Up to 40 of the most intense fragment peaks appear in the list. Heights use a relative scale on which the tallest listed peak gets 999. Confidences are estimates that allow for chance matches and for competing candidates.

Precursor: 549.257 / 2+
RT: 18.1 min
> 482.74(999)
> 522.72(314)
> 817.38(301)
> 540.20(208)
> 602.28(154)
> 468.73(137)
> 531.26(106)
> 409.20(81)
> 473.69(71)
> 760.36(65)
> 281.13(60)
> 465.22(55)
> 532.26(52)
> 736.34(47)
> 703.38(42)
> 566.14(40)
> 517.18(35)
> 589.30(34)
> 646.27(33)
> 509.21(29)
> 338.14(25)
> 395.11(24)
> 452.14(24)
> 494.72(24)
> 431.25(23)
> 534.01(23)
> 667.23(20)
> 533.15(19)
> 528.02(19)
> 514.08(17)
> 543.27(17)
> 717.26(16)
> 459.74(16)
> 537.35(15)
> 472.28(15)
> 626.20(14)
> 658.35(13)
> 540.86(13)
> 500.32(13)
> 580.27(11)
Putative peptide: (tmt)-GGSTGGGGGFD
Probability: 99%
Mods: a TMT 6/10/11-plex tag on the N-terminus; Formula: C42[13C]4H69N12[15N]O18; Matched intensity: 32%; Backbone bonds with an ion: 7 of 10; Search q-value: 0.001; Protein: Ubiquitin carboxyl-terminal hydrolase 24 (USP24, Q9UPU5); Position in protein: 86-96; Precursor neutral mass: 1096.499 Da; Order not fixed by the main ion series: G1-S3, F10-D11
Annotated peaks: y2 at 281.13; y3 at 338.14; y4 at 395.11; b3 at 431.25; y5 at 452.14; y6 at 509.21; b4 at 532.26; b4 isotope at 533.15; parent-18^2 at 540.20; y7 at 566.14; b5 at 589.30; b6 at 646.27; b7 at 703.38; y9-18 at 736.34; b8 at 760.36; b9 at 817.38

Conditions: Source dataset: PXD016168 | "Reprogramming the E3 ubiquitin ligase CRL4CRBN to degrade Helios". Material from Homo sapiens was analysed. Experimental condition: run type: fraction series; strain: Jurkat; material: cells; health: T-cell acute lymphoblastic leukemia cell line; time: 4 hours; tmt channels: vehicle (DMSO) x3, ALV1 1 µM, ALV2 1 µM; fraction: 1. The proteins were cleaved with trypsin. Instrument: Orbitrap Fusion Lumos (fragmentation by CID). Fragment m/z values are accurate only to about 0.5.